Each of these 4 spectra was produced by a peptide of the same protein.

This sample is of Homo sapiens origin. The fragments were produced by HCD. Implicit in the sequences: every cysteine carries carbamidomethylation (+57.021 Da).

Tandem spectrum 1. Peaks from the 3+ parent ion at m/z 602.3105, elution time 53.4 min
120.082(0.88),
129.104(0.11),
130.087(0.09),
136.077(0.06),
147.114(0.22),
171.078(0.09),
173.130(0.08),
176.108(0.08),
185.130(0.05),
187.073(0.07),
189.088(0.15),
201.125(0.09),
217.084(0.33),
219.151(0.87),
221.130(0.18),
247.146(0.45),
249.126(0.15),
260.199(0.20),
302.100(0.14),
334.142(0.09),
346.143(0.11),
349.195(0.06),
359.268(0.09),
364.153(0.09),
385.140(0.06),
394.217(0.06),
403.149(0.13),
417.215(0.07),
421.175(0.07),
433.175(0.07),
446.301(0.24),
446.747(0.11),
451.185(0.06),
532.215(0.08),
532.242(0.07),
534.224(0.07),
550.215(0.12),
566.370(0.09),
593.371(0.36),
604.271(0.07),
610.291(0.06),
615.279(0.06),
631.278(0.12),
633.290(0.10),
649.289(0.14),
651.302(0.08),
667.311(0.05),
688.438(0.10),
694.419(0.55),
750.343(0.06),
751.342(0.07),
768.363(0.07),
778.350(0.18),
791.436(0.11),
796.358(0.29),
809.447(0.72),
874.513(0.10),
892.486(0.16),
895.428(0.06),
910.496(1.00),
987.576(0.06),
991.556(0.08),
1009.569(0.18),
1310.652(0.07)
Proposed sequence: FVFTDGEVTDTFSVIK (almost certain, 99%)
Identified fragments: 120.082 is immonium F, 129.104 is y1-H2O, 130.087 is y1-NH3, 147.114 is y1, 173.130 is int(VT-CO), 187.073 is int(GE), 189.088 is int(TD-CO), 201.125 is int(VT), 217.084 is int(TD), 219.151 is a2, 221.130 is int(FT-CO), 247.146 is b2, 249.126 is int(FT), 260.199 is y2, 302.100 is int(DGE), 346.143 is int(FTD-H2O), 359.268 is y3, 364.153 is int(FTD), 394.217 is b3, 403.149 is int(TDGE), 421.175 is int(FTDG), 446.301 is y4, 446.747 is y8-H2O^2+, 451.185 is int(DTFS), 593.371 is y5, 610.291 is b5, 667.311 is b6, 694.419 is y6, 768.363 is a7, 778.350 is b7-H2O, 791.436 is y7-H2O, 796.358 is b7, 809.447 is y7, 892.486 is y8-H2O, 895.428 is b8, 910.496 is y8, 991.556 is y9-H2O, 1009.569 is y9, 1310.652 is y12

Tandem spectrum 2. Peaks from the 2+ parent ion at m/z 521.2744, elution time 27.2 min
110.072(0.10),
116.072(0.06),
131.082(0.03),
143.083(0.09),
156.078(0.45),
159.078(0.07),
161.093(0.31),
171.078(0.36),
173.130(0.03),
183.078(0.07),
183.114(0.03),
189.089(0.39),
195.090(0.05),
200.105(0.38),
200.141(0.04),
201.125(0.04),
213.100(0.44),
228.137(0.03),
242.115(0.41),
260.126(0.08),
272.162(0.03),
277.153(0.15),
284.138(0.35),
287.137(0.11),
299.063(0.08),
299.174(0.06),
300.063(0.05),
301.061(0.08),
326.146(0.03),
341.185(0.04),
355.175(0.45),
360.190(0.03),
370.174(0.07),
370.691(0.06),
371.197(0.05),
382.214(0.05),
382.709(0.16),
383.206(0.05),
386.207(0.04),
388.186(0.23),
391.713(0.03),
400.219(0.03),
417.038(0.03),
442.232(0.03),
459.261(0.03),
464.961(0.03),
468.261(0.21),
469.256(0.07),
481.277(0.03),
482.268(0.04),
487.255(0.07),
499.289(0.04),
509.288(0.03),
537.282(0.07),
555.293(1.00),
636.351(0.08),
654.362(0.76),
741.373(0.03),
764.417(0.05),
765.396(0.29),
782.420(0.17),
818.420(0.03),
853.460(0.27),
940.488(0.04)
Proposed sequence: TSAQVSLAAGH (almost certain, 99%)
Identified fragments: 110.072 is immonium H, 131.082 is int(SA-CO), 143.083 is int(AA), 156.078 is y1, 159.078 is int(SA), 161.093 is a2, 171.078 is b2-H2O, 173.130 is int(SL-CO), 183.114 is int(SL-H2O), 189.089 is b2, 195.090 is y2-H2O, 200.105 is int(AQ), 200.141 is int(QV-CO), 201.125 is int(SL), 213.100 is y2, 228.137 is int(QV), 242.115 is b3-H2O, 260.126 is b3, 272.162 is int(SLA), 284.138 is y3, 287.137 is int(SAQ), 299.174 is int(AQV), 355.175 is y4, 360.190 is a4, 370.174 is b4-H2O, 382.709 is y8-H2O^2+, 386.207 is int(SAQV), 388.186 is b4, 391.713 is y8^2+, 459.261 is a5, 468.261 is y5, 487.255 is b5, 537.282 is y6-H2O, 555.293 is y6, 636.351 is y7-H2O, 654.362 is y7, 764.417 is y8-H2O, 765.396 is y8-NH3, 782.420 is y8, 853.460 is y9, 940.488 is y10

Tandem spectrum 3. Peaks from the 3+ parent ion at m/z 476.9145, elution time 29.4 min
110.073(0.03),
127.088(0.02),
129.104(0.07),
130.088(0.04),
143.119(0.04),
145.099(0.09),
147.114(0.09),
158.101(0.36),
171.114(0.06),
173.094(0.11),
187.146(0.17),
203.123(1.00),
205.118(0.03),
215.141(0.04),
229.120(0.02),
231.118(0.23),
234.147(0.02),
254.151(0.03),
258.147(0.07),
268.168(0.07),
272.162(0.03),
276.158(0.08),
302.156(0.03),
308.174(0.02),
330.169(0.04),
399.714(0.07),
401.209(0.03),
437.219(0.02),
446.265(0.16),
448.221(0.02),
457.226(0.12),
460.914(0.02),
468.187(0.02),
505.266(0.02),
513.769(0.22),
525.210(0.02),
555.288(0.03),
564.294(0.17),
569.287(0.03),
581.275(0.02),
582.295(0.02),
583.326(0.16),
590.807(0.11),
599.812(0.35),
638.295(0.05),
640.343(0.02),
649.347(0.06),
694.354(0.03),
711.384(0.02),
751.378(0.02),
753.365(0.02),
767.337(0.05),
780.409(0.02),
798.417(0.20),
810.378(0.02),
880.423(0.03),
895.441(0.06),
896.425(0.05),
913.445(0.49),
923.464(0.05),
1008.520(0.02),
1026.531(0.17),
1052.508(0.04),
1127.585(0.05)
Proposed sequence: MVATIDSQHGIEK (almost certain, 99%)
Identified fragments: 110.073 is immonium H, 129.104 is y1-H2O, 130.088 is y1-NH3, 143.119 is int(VA-CO), 145.099 is int(AT-CO), 147.114 is y1, 171.114 is int(VA), 173.094 is int(AT), 187.146 is int(TI-CO), 203.123 is a2, 215.141 is int(TI), 229.120 is int(ID), 231.118 is b2, 254.151 is int(VAT-H2O), 258.147 is y2-H2O, 272.162 is int(VAT), 276.158 is y2, 302.156 is b3, 308.174 is int(HGI), 330.169 is int(TID), 399.714 is y7^2+, 401.209 is int(ATID), 437.219 is int(HGIE), 446.265 is y4, 448.221 is y8-H2O^2+, 457.226 is y8^2+, 468.187 is int(DSQH), 513.769 is y9^2+, 555.288 is y10-H2O^2+, 564.294 is y10^2+, 583.326 is y5, 590.807 is y11-H2O^2+, 599.812 is y11^2+, 640.343 is y12-H2O^2+, 649.347 is y12^2+, 694.354 is y6-NH3, 711.384 is y6, 780.409 is y7-H2O, 798.417 is y7, 895.441 is y8-H2O, 896.425 is y8-NH3, 913.445 is y8, 1008.520 is y9-H2O, 1026.531 is y9, 1127.585 is y10

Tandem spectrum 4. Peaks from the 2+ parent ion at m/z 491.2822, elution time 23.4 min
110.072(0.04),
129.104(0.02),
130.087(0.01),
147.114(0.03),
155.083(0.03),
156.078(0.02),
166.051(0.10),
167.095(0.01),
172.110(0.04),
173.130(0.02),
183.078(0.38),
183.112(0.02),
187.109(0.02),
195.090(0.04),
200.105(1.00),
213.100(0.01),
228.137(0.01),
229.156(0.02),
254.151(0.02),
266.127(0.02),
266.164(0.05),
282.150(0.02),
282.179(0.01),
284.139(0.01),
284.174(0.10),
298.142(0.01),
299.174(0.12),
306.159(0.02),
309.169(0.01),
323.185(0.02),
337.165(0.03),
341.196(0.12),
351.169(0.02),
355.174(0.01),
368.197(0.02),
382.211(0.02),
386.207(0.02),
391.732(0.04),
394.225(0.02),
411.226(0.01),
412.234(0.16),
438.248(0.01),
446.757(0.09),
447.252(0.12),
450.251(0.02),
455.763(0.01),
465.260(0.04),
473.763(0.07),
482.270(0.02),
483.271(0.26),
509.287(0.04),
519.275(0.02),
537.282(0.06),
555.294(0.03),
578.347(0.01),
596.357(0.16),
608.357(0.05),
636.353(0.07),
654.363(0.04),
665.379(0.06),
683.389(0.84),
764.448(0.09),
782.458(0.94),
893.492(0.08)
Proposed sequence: AQVSLAAGHK (almost certain, 99%)
Identified fragments: 110.072 is immonium H, 129.104 is y1-H2O, 130.087 is y1-NH3, 147.114 is y1, 167.095 is int(GH-CO), 172.110 is a2, 183.078 is b2-NH3, 187.109 is int(VS), 195.090 is int(GH), 200.105 is b2, 228.137 is int(QV), 266.127 is int(AGH), 266.164 is y2-H2O, 282.150 is b3-NH3, 284.174 is y2, 299.174 is b3, 323.185 is y3-H2O, 337.165 is int(AAGH), 341.196 is y3, 368.197 is b4-H2O, 386.207 is b4, 391.732 is y8^2+, 394.225 is y4-H2O, 412.234 is y4, 446.757 is y9-H2O^2+, 447.252 is y9-NH3^2+, 455.763 is y9^2+, 483.271 is y5, 596.357 is y6, 665.379 is y7-H2O, 683.389 is y7, 764.448 is y8-H2O, 782.458 is y8, 893.492 is y9-NH3

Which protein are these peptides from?
von Willebrand factor A domain-containing protein 5A (VWA5A, O00534).

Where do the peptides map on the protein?
MVATIDSQHGIEK (182-194), TSAQVSLAAGH (212-222), AQVSLAAGHK (214-223), FVFTDGEVTDTFSVIK (390-405).

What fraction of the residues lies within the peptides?
41/786 residues (5%).